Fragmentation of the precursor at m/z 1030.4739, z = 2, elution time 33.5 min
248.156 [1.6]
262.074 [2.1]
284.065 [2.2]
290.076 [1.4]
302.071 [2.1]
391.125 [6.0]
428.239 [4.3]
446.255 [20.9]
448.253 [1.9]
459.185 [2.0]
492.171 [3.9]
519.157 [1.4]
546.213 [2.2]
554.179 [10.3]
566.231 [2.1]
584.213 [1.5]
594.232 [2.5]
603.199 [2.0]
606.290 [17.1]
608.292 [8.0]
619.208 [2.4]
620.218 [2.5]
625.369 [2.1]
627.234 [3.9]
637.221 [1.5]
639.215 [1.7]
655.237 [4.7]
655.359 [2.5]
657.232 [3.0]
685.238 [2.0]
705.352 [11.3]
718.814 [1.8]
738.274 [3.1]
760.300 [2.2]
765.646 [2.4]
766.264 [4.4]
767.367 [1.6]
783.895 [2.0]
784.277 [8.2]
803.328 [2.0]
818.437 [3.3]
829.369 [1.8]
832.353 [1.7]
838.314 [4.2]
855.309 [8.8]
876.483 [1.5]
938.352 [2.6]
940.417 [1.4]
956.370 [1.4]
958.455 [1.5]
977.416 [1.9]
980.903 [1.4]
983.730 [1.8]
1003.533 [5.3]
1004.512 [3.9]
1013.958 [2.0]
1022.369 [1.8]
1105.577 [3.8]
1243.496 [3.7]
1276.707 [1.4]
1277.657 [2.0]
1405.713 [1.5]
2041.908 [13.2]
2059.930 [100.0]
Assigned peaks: 248.16 is y2, 391.13 is b3, 428.24 is y4-H2O, 446.26 is y4, 554.18 is b4, 606.29 is y5, 637.22 is b5-H2O, 655.24 is b5, 705.35 is y6, 766.26 is b6-H2O, 784.28 is b6, 818.44 is y7, 855.31 is b7, 938.35 is b8-H2O, 956.37 is b8, 1003.53 is y9, 1405.71 is y13
Best hit: TC(+57.02)EYTEATTGQLVC(+57.02)PTTK, fairly high
Chemical formula: C85H138N22O33S2
Calculated monoisotopic mass: 2058.9238 Da
Error: +4.6 ppm
Intensity explained: 34%
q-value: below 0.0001
Order not shown by the fragments: T1-E3, G10-Q11, P15-T16, T17-K18

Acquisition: Protease: trypsin.